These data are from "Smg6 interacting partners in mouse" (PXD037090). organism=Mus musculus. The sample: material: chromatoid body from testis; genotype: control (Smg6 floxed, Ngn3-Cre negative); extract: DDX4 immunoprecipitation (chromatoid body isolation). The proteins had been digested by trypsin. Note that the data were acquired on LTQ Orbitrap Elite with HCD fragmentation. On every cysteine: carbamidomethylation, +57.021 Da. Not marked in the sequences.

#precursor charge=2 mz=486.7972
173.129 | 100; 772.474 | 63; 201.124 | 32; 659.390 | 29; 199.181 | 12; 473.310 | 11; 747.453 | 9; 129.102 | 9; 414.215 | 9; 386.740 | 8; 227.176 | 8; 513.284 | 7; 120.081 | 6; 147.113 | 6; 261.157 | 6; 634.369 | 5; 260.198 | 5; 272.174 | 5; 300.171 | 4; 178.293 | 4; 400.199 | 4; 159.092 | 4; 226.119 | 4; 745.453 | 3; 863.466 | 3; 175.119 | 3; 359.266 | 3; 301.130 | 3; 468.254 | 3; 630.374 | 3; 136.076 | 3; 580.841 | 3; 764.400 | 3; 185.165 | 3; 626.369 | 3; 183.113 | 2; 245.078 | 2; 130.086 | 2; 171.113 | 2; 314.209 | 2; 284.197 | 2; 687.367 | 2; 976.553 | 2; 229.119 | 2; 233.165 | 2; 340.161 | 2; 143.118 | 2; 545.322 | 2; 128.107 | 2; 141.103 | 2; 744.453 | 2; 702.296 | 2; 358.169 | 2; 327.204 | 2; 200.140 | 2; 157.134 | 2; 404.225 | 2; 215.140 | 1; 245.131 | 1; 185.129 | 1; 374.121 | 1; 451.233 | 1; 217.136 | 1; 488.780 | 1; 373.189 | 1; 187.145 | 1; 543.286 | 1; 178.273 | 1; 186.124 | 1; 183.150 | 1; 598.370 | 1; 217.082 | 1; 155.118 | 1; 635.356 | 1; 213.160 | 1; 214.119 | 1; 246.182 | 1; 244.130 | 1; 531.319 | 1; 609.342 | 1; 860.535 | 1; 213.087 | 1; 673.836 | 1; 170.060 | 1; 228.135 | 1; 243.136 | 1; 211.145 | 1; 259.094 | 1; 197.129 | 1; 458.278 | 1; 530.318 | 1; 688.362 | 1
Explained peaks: 173.129 a2; 772.474 y6; 201.124 b2; 659.390 y5; 199.181 int(IL-CO); 473.310 y4; 129.102 y1-H2O; 414.215 int(LWN); 386.740 y6++; 227.176 int(IL); 513.284 int(LWNV); 147.113 y1; 260.198 y2; 272.174 int(LW-CO); 300.171 int(LW); 400.199 int(WNV); 159.092 W immonium; 359.266 y3; 301.130 int(WN); 185.165 int(VL-CO); 183.113 b2-H2O; 130.086 y1-NH3; 314.209 b3; 327.204 int(NVL); 186.124 int(NV-CO); 213.160 int(VL); 214.119 int(NV)
Top hit: SILWNVLK
Probability: 99%
Not ruled out: none close
Mods: none | Calculated mass: 971.5804 Da | Mass error: -0.6 ppm | Explained intensity: 71% | Bonds covered: 6 of 7 | Protein: Serine/threonine-protein kinase ATR (Atr, Q9JKK8) | Position in protein: 463-470 | Measured neutral mass: 971.580 Da | Order not fixed by the main ion series: S1-I2